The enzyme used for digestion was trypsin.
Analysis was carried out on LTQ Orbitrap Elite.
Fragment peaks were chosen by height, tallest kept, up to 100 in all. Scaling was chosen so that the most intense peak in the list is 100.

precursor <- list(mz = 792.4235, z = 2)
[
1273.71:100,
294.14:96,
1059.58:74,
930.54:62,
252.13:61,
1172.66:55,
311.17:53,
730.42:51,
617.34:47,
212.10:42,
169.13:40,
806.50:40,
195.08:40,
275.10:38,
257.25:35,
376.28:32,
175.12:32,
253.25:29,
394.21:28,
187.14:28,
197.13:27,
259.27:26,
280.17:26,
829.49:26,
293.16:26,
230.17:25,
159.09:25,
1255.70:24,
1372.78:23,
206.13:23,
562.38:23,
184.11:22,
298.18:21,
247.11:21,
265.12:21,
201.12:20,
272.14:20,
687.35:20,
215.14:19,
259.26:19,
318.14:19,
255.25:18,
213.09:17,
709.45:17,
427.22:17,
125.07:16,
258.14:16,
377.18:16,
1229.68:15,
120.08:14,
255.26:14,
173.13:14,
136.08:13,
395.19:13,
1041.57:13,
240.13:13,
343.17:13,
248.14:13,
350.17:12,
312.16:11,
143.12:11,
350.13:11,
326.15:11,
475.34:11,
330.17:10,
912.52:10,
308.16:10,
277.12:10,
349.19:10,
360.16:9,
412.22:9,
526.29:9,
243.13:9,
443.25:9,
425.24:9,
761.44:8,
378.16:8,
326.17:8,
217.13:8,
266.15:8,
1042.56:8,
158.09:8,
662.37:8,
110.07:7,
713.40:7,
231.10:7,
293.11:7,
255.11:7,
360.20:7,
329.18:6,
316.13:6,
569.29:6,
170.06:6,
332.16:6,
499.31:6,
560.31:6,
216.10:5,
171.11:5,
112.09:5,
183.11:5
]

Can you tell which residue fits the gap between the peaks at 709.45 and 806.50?
The peaks are 97.05 apart, matching proline (P) with residue mass 97.05.

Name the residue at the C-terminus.
K (lysine).

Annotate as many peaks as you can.
120.08 imm(F); 136.08 imm(Y); 159.09 imm(W); 230.17 whole tag; 265.12 a2; 275.10 b2-H2O; 293.11 b2; 350.13 b3; 376.28 y1; 475.34 y2; 562.38 y3; 709.45 y4; 806.50 y5; 1273.71 y9-H2O

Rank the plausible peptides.
EYGIWEPFSVK(+229.16)
Confidence in the match: confident, 99%

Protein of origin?
T-complex protein 1 subunit gamma (MGAL_10B045518, A0A8B6E7D7), residues 482 to 492.

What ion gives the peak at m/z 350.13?
The signal at m/z 350.13 is annotated b3: the first 3 residues (EYG), charge 1+.

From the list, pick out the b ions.
b2 and b3.

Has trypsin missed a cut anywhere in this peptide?
None present.